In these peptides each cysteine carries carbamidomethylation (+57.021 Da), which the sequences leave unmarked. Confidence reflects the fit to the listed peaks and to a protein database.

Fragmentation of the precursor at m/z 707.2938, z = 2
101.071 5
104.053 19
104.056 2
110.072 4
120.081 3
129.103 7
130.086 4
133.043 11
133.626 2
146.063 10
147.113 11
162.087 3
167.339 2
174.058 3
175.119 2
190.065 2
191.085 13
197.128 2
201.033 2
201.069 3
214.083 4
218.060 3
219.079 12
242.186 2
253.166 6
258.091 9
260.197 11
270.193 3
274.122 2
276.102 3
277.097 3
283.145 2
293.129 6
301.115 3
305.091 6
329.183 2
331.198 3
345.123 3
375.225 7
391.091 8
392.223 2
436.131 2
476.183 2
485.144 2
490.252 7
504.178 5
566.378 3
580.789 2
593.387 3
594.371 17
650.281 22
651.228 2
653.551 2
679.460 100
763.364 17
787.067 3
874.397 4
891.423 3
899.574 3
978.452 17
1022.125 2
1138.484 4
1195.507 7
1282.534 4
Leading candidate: MSGCSQLCDDLK - 99%
Mods: only the fixed ones
Monoisotopic mass: 1412.5734 Da
Precursor error: -0.3 ppm
Matched intensity: 53%
Cleavages seen: 11 of 11
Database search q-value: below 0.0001
Species: Dicentrarchus labrax
Observed mass: 1412.573 Da
Order taken from the database: none
Peak annotations:
101.071: Imm-Q
104.053: Imm-M
129.103: y1-18
130.086: y1-17
133.043: Imm-C(cam)
147.113: y1
190.065: internal GC-28
191.085: a2
201.069: b2-18
218.060: internal GC
219.079: b2
242.186: y2-18
258.091: b3-18
260.197: y2
274.122: internal LC
276.102: b3
305.091: internal SGC
329.183: internal SQL
375.225: y3
391.091: internal CDD
436.131: b4
490.252: y4
504.178: internal LCDD
650.281: y5
651.228: b6
763.364: y6
874.397: y7-17
891.423: y7
978.452: y8
1138.484: y9
1195.507: y10
1282.534: y11

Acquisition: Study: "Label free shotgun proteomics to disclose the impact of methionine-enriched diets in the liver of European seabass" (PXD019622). In terms of species, the sample is from Dicentrarchus labrax. The sample: material: liver; time: 85 days of feeding. The proteins had been digested by trypsin. Analysis was carried out on Q Exactive.